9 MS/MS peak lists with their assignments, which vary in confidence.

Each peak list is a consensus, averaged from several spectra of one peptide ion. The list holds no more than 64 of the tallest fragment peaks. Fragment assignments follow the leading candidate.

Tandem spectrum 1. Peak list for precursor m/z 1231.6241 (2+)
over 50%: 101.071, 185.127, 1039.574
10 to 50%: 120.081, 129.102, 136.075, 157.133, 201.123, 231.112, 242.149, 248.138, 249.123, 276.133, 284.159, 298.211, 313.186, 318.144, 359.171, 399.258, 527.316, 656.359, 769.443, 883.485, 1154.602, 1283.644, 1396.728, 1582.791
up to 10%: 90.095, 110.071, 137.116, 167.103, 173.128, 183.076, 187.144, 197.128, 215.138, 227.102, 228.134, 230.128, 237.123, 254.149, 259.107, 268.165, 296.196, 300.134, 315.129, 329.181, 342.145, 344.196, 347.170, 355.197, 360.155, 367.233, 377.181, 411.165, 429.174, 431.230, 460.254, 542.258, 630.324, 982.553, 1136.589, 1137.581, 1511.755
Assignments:
b2: 185.13
b3: 313.19
b4: 460.25
b6-H2O: 630.32
a2: 157.13
imm. Q: 101.07
imm. F: 120.08
Peptide candidates:
- LAQFTSLQADLEN[Deamidated]GVNLEQTIR[Deamidated] 0.15
- LAQFTSLQADLEN[Deamidated]GVNLEQ[Deamidated]TIR 0.10
- LAQFTSLQADLEN[Deamidated]GVN[Deamidated]LEQTIR 0.10
- LAQFTSLQ[Deamidated]ADLEN[Deamidated]GVNLEQTIR 0.10
The site of the modification is ambiguous.

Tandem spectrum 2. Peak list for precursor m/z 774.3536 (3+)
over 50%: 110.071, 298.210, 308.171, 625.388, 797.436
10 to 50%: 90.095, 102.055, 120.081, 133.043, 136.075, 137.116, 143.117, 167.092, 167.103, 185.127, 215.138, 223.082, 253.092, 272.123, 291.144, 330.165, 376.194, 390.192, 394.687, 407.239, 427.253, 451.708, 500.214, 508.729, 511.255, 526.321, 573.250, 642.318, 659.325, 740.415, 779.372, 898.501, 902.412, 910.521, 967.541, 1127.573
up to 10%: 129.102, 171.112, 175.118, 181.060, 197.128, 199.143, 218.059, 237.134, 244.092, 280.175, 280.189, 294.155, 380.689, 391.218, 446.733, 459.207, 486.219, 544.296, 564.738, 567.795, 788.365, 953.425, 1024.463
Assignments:
b2-H2O: 291.14
b5-H2O: 642.32
b8-H2O++: 500.21
b9-H2O++: 564.74
imm. E: 102.06
imm. H: 110.07
imm. C(cam): 133.04
Peptide candidates:
- [Carboxymethyl]-LHVHDENNEC[Carbamidomethyl]GIGDVVEIR[Carboxymethyl] 0.60

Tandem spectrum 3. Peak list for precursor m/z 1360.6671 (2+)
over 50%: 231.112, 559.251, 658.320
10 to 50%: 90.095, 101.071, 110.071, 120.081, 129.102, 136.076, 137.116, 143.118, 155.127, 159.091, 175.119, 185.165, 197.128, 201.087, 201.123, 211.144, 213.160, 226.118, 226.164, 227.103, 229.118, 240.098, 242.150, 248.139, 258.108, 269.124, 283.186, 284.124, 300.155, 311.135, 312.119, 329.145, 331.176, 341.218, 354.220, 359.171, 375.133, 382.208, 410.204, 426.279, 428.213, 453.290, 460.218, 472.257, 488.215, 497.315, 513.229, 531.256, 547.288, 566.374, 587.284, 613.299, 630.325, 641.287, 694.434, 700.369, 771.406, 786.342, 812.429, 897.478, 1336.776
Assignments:
y1-H2O: 129.10
y2-NH3: 201.12
y6-NH3: 587.28
imm. Q: 101.07
imm. F: 120.08
Peptide candidates:
- FM[Carbamidomethyl]QEAVPEGTGAM[Carbamidomethyl]AAIIGLDDASIAK 0.25
- FMQEAVPEGTGAM[Carbamidomethyl]AAIIGLDD[Carbamidomethyl]ASIAK 0.10
- FMQEAVPEGTGAM[Carbamidomethyl]AAIIGLD[Carbamidomethyl]DASIAK 0.10
The site of the modification is ambiguous.

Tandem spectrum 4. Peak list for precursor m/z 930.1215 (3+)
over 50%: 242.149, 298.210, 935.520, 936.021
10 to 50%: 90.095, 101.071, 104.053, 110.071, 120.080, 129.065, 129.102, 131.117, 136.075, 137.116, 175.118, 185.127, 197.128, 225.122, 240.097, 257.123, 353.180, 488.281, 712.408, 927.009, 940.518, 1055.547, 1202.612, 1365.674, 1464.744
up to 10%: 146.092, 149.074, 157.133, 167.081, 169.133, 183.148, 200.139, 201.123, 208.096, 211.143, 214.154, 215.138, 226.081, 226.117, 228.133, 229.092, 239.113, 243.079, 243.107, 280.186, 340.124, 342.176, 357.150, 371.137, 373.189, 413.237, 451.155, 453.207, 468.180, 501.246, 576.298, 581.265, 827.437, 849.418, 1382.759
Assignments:
b2: 242.15
b3: 373.19
b4: 501.25
b2-NH3: 225.12
a2: 214.15
imm. Q: 101.07
imm. M: 104.05
imm. F: 120.08
imm. Y: 136.08
Peptide candidates:
- LQMQQLQQNN[Deamidated]IVYFDLDK[Deamidated]YDIR[Deamidated] 0.15
- LQMQQLQQN[Deamidated]NIVYFDLDK[Deamidated]YDIR[Deamidated] 0.10
- LQMQQ[Deamidated]LQQNNIVYFDLDK[Deamidated]YDIR[Deamidated] 0.10
- LQMQQLQ[Deamidated]QNNIVYFDLDK[Deamidated]YDIR[Deamidated] 0.05
The site of the modification is ambiguous.

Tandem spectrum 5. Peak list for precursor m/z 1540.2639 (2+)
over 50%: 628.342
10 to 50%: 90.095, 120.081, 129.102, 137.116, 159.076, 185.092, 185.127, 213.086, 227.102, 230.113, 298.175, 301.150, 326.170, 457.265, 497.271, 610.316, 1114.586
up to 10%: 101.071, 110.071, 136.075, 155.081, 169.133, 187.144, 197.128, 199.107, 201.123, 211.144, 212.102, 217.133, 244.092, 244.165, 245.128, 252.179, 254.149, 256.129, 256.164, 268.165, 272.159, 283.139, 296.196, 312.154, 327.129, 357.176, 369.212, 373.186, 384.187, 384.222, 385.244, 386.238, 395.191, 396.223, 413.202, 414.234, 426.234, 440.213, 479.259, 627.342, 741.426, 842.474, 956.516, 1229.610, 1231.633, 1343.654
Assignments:
y1: 185.13
y2: 256.16
y3: 384.22
y6: 741.43
y7: 842.47
y8: 956.52
y10: 1114.59
b2: 159.08
b3: 230.11
b4: 301.15
b5: 414.23
b3-H2O: 212.10
b4-H2O: 283.14
b5-H2O: 396.22
b6-H2O: 497.27
a5: 386.24
int IP: 211.14
int PF-CO: 217.13
int DGA: 244.09
int PF: 245.13
int LDGA: 357.18
int PFQ: 373.19
int NTIP: 426.23
imm. Q: 101.07
imm. F: 120.08
Peptide candidates:
- TGAALTLDGATFSSETTLNNGTNTIPFQAR[Label:13C(6)15N(4)] 0.90
Mods: a heavy SILAC label on R30 | Residues the ladder does not order: T1-G2, T6-N20, G21-T22, I25-F27

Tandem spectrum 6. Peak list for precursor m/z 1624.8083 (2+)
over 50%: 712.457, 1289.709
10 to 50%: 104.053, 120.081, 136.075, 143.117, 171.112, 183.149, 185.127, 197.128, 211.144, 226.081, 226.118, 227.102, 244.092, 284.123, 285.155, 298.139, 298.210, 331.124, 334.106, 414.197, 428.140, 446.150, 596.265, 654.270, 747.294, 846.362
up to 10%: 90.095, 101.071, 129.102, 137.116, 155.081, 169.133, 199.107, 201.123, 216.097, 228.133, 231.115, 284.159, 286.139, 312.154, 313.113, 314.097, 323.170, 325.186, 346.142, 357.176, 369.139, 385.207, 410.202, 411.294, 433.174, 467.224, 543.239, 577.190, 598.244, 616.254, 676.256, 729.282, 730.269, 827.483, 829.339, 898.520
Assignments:
y1: 185.13
y2: 298.21
y3: 411.29
y6: 712.46
y7: 827.48
y8: 898.52
y11: 1289.71
b2: 171.11
b3: 285.16
b4: 414.20
b6: 616.25
b7: 747.29
b8: 846.36
b6-H2O: 598.24
b7-H2O: 729.28
b7-NH3: 730.27
b8-NH3: 829.34
a2: 143.12
int NE-CO: 216.10
int NE-H2O: 226.08
int IN: 228.13
int MV: 231.12
int NE: 244.09
int PDA: 284.12
int NES-H2O: 313.11
int NES: 331.12
int SDM: 334.11
int DMV: 346.14
int INE: 357.18
int SDMV: 433.17
int NESD: 446.15
int PDASTA: 543.24
imm. M: 104.05
imm. F: 120.08
Peptide candidates:
- GINESDMVLMPDASTAVIDPFFADSTLIIR[Label:13C(6)15N(4)] 0.90
Mods: a heavy SILAC label on R30 | Residues the ladder does not order: G1-I2, S5-D6, L9-D19, P20-F22, S25-L27

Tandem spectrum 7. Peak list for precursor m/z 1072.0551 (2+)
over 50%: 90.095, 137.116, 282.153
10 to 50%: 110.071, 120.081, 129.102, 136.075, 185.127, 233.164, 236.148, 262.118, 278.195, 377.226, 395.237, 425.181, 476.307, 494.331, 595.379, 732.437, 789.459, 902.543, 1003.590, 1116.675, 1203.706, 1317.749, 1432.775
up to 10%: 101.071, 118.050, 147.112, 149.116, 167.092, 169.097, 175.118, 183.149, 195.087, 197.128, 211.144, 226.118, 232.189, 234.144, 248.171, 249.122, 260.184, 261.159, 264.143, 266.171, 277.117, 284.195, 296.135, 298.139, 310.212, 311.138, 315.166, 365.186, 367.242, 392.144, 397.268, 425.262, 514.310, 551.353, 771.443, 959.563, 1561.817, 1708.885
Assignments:
y2-NH3: 315.17
imm. H: 110.07
imm. F: 120.08
Peptide candidates:
- SK[Carboxymethyl]IFEDNSLTIGHTPLVR[Carboxymethyl] 0.60
- M[Oxidation]QVYLSSSDLLTNSNTILK 0.15
More than one peptide fits the precursor and some of the fragments.

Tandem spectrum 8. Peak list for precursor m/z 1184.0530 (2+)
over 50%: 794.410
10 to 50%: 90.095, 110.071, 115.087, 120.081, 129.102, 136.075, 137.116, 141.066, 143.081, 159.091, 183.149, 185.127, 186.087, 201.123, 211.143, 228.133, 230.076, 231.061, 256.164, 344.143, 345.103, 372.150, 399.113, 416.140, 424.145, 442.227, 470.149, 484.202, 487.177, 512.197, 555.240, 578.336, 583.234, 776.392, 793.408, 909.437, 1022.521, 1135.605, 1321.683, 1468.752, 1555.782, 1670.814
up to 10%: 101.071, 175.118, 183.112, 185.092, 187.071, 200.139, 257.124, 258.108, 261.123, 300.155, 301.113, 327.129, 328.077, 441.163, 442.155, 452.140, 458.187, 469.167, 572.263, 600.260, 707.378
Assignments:
b2: 143.08
b3: 257.12
b4: 372.15
b5: 487.18
b6: 600.26
b5-H2O: 469.17
b5-NH3: 470.15
b6-NH3: 583.23
a2: 115.09
a6: 572.26
imm. F: 120.08
imm. W: 159.09
Peptide candidates:
- AANDDLLN[Deamidated]SFWLLDSEK[Deamidated]GEAR[Deamidated] 0.90
Mods: deamidation on N8, deamidation on K17 and citrullination on R21 | Residues the ladder does not order: L7-R21

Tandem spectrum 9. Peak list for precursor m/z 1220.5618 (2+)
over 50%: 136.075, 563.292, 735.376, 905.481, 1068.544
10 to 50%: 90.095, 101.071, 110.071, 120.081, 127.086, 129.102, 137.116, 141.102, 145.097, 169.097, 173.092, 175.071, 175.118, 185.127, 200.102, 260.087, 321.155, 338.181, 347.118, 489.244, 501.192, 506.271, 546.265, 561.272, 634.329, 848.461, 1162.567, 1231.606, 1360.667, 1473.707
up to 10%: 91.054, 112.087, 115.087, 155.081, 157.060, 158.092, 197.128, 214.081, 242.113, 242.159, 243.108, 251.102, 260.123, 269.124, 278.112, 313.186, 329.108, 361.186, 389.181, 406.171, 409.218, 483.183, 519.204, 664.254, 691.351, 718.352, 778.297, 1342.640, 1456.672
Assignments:
y1: 175.12
y2: 338.18
y3: 409.22
y4: 506.27
y5: 563.29
y6: 634.33
y7: 735.38
y8: 848.46
y9: 905.48
y10: 1068.54
y11: 1231.61
y13: 1473.71
b2: 173.09
b3: 260.12
b6: 519.20
y1-NH3: 158.09
y2-NH3: 321.16
y4-NH3: 489.24
y5-NH3: 546.27
y7-NH3: 718.35
y12-NH3: 1342.64
y13-NH3: 1456.67
b2-H2O: 155.08
b3-H2O: 242.11
b6-H2O: 501.19
a2: 145.10
int PA-CO: 141.10
int SS-H2O: 157.06
int PA: 169.10
int SS: 175.07
int NQ: 243.11
int SGD: 260.09
int SSGD: 347.12
int GPAY: 389.18
int NQY: 406.17
imm. Q: 101.07
imm. R-NH3: 112.09
imm. Y: 136.08
Peptide candidates:
- TASSGDY[Carbamyl]NKNQYYGITAGPAYR 0.99
Mods: carbamylation on Y7 | Residues the ladder does not order: T1-A2, S4-D6, Y7-K9, N10-Q11

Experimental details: Source species: Escherichia coli. The peptide ions were fragmented by HCD.